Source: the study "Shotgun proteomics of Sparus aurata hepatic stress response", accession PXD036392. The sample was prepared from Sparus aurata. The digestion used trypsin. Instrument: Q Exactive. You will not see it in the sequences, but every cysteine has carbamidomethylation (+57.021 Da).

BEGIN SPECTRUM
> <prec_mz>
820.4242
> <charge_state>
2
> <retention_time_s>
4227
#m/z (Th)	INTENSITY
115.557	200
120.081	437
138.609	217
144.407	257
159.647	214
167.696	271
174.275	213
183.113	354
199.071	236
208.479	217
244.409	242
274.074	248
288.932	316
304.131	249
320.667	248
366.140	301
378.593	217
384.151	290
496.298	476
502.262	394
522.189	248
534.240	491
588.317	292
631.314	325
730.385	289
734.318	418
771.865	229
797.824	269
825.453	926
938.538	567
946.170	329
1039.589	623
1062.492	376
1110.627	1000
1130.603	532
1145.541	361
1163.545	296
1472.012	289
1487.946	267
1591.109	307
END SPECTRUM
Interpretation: GAGTNEATITEVLAHR, good, 90%
Mods: none
Monoisotopic mass: 1638.8325 Da
Cleavages seen: 5 of 15
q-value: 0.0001
Marked peaks: {"b5-NH3": 384.151, "y4": 496.298, "y7": 825.453, "y8": 938.538, "y9": 1039.589, "y10": 1110.627}